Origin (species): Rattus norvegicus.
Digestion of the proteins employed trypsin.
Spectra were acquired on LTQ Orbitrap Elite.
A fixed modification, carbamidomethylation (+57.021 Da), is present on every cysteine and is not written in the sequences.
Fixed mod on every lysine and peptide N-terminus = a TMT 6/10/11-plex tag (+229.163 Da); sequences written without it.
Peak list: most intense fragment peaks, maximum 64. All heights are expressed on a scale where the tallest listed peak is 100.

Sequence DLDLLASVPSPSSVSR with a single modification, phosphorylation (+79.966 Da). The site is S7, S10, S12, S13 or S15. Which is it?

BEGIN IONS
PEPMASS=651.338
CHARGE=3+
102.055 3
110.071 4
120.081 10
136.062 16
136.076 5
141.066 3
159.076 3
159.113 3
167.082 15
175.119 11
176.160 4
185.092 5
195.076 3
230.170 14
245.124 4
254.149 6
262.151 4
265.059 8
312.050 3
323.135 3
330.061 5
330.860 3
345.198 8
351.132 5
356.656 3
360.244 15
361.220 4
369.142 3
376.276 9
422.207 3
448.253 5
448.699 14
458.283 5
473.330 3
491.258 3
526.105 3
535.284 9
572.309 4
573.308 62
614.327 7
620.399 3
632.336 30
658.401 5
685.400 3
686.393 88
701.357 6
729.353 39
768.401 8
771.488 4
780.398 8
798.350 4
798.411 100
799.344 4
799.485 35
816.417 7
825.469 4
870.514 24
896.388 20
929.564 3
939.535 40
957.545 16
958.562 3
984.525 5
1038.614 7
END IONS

Result: site S10, DLDLLASVPS(ph)PSSVSR. The fragment evidence, y5 at 535.284 and y6 at 632.336, agrees with S10 but not with S12. Localization to S10 is in line with y8++ at 448.699, y8 at 896.388 and b7 at 957.545; localization to S7 is not. Modification at S10 explains y4 at 448.253, y5 at 535.284 and y6 at 632.336; modification at S13 does not.

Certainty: high
Peak labels: y1 = 175.119 | y2 = 262.151 | y3 = 361.220 | y4 = 448.253 | y5 = 535.284 | y6 = 632.336 | y8 = 896.388 | y8++ = 448.699 | b1 = 345.198 | b2 = 458.283 | b3 = 573.308 | b4 = 686.393 | b5 = 799.485 | b6 = 870.514 | b7 = 957.545 | y2-NH3 = 245.124 | y6-H2O = 614.327 | y7-H3PO4 = 701.357 | y8-H3PO4 = 798.411 | b7-H2O = 939.535 | b8-H2O = 1038.614 | a4 = 658.401 | internal AS-H2O = 141.066 | internal AS = 159.076 | internal PS-H2O = 167.082 | internal PS = 185.092 | internal PS(ph) = 265.059 | tag ion = 230.170